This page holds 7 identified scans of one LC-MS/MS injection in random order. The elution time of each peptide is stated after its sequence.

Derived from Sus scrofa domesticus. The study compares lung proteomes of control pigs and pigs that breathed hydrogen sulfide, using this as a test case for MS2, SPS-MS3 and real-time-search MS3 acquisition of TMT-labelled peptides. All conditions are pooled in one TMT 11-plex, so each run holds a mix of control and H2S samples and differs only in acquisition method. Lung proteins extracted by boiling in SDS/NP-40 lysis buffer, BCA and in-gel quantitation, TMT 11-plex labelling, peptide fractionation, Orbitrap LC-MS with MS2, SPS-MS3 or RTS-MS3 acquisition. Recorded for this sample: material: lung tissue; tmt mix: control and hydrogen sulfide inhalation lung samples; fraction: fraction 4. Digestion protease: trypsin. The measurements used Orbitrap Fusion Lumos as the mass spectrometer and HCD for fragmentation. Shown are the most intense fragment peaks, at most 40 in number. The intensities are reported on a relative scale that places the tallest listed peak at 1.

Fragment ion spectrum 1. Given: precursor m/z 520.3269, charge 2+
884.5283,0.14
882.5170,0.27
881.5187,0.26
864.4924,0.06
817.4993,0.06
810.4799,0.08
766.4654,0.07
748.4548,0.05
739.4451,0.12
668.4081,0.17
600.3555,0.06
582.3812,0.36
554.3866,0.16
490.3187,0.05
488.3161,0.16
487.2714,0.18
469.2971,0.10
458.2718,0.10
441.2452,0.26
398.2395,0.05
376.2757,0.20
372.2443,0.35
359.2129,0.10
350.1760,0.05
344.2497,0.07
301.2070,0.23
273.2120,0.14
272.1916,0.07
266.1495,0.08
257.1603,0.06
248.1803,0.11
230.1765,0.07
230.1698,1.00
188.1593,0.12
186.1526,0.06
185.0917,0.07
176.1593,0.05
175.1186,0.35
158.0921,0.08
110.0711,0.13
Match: (+229.16)-AAPLPSVR - 99%
Peaks accounted for:
mz,ion
158.0921,y1-NH3+
175.1186,y1+
185.0917,int(PS)
230.1698,whole tag
257.1603,y2-NH3+
273.2120,a1+
301.2070,b1+
344.2497,a2+
372.2443,b2+
441.2452,y4-NH3+
458.2718,y4+
469.2971,b3+
554.3866,a4+
582.3812,b4+
668.4081,y6+
739.4451,y7+
748.4548,b6-H2O+
766.4654,b6+
RT: 68.8 min

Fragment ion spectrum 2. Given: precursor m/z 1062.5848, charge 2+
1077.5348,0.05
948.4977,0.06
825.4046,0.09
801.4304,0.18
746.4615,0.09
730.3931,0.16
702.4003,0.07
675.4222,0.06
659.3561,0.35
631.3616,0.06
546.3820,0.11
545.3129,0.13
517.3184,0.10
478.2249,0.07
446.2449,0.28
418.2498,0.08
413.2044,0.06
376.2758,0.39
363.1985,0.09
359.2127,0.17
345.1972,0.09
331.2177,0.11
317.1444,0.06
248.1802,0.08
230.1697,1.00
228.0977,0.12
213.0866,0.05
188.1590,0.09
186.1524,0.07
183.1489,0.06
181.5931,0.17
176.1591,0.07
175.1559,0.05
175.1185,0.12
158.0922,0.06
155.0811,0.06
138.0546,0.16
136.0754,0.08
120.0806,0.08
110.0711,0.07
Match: (+229.16)-ESVNAAFETSLAEGLK(+229.16) - 99%
Peaks accounted for:
mz,ion
120.0806,Imm-F
230.1697,whole tag
331.2177,a1+
359.2127,b1+
376.2758,y1+
418.2498,a2+
446.2449,b2+
517.3184,a3+
545.3129,b3+
546.3820,y3+
631.3616,a4+
659.3561,b4+
675.4222,y4+
702.4003,a5+
730.3931,b5+
746.4615,y5+
801.4304,b6+
948.4977,b7+
1077.5348,b8+
RT: 143.5 min

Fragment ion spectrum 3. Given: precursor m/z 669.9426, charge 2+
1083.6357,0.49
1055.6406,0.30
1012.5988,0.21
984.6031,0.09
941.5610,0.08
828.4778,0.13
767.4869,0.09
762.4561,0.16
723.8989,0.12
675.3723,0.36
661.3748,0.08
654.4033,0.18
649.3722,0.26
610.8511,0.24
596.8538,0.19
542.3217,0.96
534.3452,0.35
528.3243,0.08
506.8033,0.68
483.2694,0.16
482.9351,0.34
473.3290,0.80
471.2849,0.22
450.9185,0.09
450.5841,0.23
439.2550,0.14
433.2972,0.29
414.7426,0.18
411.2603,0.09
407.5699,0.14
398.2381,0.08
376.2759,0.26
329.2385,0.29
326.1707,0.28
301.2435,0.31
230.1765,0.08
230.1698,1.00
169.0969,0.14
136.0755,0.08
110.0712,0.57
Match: (+229.16)-VPLDLVPK(+229.16) - 99%
Peaks accounted for:
mz,ion
230.1698,whole tag
301.2435,a1+
329.2385,b1+
376.2759,y1+
473.3290,y2+
654.4033,b4+
767.4869,b5+
Apparently also in the isolation window: (+229.16)-RLEAELAAHEPAIQGVLDTGK(+229.16), 4+, precursor 669.88. Ions: y2+ 433.2972, y3+ 534.3452, y4+ 649.3722, y5+ 762.4561, b5+ 828.4778, b6+ 941.5610, b7+ 1012.5988, b8+ 1083.6357
RT: 130.9 min

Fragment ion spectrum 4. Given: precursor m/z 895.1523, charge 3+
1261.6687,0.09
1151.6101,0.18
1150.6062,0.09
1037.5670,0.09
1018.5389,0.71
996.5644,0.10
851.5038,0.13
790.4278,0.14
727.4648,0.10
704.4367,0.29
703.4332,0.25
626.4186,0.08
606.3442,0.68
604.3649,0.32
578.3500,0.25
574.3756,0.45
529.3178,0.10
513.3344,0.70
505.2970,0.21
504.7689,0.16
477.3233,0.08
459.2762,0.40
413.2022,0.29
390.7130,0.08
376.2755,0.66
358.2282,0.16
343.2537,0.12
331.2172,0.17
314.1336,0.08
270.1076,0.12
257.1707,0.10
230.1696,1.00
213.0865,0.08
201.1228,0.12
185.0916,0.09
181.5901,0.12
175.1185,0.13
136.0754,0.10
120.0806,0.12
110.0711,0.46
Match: (+229.16)-TQFPSLDIEVDGGVGPDTIHK(+229.16) - 99%
Peaks accounted for:
mz,ion
110.0711,Imm-H
120.0806,Imm-F
185.0916,int(PS)
201.1228,int(SL)
213.0865,int(PD)
230.1696,whole tag
257.1707,y2++
270.1076,int(GPD)
314.1336,int(PDT)
331.2172,b1+
376.2755,y1+
413.2022,int(PSLD)
459.2762,b2+
513.3344,y2+
578.3500,a3+
606.3442,b3+
626.4186,y3+
727.4648,y4+
790.4278,b5+
996.5644,y7+
1018.5389,b7+
Apparently also in the isolation window: (+229.16)-QFVVFEGNHYFYSPYPTK(+229.16), 3+, precursor 894.47. Ions: y2+ 477.3233, b2+ 505.2970, y3+ 574.3756, b3+ 604.3649, b4+ 703.4332, b8+ 1150.6062
RT: 141.1 min

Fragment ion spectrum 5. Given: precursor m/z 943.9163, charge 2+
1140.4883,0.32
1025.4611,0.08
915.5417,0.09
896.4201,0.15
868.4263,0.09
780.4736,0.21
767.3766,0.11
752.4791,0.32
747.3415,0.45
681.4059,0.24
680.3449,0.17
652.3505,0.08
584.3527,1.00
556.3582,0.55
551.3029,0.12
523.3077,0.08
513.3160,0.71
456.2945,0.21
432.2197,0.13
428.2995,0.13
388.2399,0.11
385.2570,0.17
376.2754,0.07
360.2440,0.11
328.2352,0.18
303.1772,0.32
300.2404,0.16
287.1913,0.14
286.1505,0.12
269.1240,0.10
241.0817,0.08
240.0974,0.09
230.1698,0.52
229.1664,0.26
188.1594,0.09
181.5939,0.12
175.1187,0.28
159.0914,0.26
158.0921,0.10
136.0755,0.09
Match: (+229.16)-GTYESEEDWEEQR - 99%
Peaks accounted for:
mz,ion
136.0755,Imm-Y
158.0921,y1-NH3+
159.0914,Imm-W
175.1187,y1+
230.1698,whole tag
286.1505,y2-NH3+
287.1913,b1+
303.1772,y2+
360.2440,a2+
388.2399,b2+
432.2197,y3+
523.3077,a3+
551.3029,b3+
652.3505,a4+
680.3449,b4+
747.3415,y5+
767.3766,b5+
868.4263,a6+
896.4201,b6+
1025.4611,b7+
1140.4883,b8+
RT: 89.8 min

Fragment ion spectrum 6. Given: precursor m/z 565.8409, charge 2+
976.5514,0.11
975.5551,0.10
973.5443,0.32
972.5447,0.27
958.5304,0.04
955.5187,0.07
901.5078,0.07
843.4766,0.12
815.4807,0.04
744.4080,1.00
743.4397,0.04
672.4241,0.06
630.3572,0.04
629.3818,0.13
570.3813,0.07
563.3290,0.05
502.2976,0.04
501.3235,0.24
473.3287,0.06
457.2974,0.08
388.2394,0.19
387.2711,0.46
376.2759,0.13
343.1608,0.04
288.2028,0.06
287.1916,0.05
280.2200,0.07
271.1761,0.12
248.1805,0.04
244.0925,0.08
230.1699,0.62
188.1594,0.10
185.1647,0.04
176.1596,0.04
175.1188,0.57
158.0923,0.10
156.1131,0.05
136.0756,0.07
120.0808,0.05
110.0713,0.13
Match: (+229.16)-GTIQDVLR - 99%
Peaks accounted for:
mz,ion
158.0923,y1-NH3+
175.1188,y1+
230.1699,whole tag
244.0925,int(QD)
271.1761,y2-NH3+
287.1916,b1+
288.2028,y2+
343.1608,int(QDV)
387.2711,y3+
388.2394,b2+
473.3287,a3+
501.3235,b3+
502.2976,y4+
629.3818,b4+
630.3572,y5+
743.4397,y6+
744.4080,b5+
815.4807,a6+
843.4766,b6+
RT: 94.5 min

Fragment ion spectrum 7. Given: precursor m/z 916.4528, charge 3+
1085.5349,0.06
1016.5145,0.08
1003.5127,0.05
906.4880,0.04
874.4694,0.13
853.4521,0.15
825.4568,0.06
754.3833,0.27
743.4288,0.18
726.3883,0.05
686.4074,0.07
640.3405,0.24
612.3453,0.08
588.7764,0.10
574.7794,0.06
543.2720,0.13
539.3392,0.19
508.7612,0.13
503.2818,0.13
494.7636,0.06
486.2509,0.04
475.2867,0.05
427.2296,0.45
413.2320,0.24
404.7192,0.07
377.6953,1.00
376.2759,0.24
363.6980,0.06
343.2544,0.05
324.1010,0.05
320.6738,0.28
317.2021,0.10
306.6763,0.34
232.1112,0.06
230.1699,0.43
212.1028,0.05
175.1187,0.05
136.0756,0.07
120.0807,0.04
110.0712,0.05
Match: (+229.16)-SWHNVYC(+57.02)VINNQEMGFYK(+229.16) - 99%
Peaks accounted for:
mz,ion
110.0712,Imm-H
120.0807,Imm-F
136.0756,Imm-Y
230.1699,whole tag
317.2021,b1+
320.6738,b3++
324.1010,int(YC(+57.02))
376.2759,y1+
377.6953,b4++
427.2296,b5++
475.2867,a2+
503.2818,b2+
508.7612,b6++
539.3392,y2+
588.7764,b7++
612.3453,a3+
640.3405,b3+
686.4074,y3+
726.3883,a4+
743.4288,y4+
754.3833,b4+
825.4568,a5+
853.4521,b5+
874.4694,y5+
1003.5127,y6+
1016.5145,b6+
RT: 140.8 min